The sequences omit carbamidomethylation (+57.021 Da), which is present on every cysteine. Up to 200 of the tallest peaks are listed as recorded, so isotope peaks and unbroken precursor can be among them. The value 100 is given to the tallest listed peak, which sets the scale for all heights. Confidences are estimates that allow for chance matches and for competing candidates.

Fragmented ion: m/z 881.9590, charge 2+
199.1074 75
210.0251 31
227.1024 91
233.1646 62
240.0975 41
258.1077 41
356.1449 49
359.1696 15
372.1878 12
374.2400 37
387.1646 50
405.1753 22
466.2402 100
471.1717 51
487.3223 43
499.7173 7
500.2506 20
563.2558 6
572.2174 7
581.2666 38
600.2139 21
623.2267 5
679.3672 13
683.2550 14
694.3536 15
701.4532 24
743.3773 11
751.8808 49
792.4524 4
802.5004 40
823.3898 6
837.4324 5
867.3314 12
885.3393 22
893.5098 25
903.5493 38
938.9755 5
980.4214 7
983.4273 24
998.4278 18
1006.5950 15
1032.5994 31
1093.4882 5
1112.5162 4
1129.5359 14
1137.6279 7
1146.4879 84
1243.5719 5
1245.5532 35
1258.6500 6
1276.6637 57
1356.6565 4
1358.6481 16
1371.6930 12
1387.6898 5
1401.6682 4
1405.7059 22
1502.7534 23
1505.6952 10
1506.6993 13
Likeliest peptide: LFPEEDETTTILNIK
Reliability: firm
PTMs: none
Elemental formula: C79H127N17O28
Error: -0.1 ppm
Bonds covered: 9 of 14
From protein: Apolipoprotein B-100 (LOC106571178, A0A1S3M854)
Protein positions: 135-149
Precursor neutral mass: 1761.903 Da
Stretches of unproven order: L1-F2, E5-D6, T10-I11, N13-K15
Assignments:
a2: 233.1646
y11: 1276.6637
internal-PEED: 471.1717
internal-PEE: 356.1449
y13²⁺: 751.8808
y4: 487.3223
y7: 802.5004
y8: 903.5493
y3: 374.2400
y9: 1032.5994
y6: 701.4532
y13: 1502.7534
y12: 1405.7059
internal-PEEDE: 600.2139
y12-H2O²⁺: 694.3536
y11-H2O: 1258.6500
y12-H2O: 1387.6898

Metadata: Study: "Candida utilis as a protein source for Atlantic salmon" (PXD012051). Sample source (organism): Salmo salar. Digestion protease: trypsin. Instrument for these spectra: Q Exactive.